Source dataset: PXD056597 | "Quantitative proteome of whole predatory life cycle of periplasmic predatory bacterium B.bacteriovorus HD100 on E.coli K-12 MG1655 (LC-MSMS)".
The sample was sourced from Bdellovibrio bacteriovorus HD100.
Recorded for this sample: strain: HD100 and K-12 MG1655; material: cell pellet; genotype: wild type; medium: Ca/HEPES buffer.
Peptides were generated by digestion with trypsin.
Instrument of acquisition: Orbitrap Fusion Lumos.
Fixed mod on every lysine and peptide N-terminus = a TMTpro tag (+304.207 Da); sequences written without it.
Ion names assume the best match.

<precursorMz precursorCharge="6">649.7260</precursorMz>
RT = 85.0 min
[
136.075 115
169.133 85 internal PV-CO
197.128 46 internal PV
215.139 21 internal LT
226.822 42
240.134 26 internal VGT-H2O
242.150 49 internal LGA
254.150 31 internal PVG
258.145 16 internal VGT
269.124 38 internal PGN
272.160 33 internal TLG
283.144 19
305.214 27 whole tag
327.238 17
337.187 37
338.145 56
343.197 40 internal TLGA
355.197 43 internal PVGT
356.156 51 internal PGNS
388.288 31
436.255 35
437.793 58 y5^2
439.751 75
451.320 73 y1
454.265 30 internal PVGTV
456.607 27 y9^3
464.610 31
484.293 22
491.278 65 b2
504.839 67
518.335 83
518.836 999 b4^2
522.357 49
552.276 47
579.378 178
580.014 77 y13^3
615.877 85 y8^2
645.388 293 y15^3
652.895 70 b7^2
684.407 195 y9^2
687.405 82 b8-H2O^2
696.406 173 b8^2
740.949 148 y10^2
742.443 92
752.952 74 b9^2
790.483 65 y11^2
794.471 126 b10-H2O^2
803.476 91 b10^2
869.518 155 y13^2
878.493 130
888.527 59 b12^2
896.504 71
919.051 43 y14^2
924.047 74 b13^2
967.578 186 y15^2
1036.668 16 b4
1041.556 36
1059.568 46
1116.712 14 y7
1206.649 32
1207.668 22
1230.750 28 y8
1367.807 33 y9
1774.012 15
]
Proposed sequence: ADIKPGNSLTLGAIPVGTVIHNIELRPGK 99%
Elemental formula: C157[13C]21H301N41[15N]6O48
Calculated monoisotopic mass: 3892.3084 Da
Error: +1.0 ppm
Matched intensity: 74%
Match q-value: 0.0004
Source protein: Large ribosomal subunit protein uL2 (rplB, Q6MJ17)
Location: 122-150
Protein's organism: Bdellovibrio bacteriovorus
Precursor neutral mass: 3892.312 Da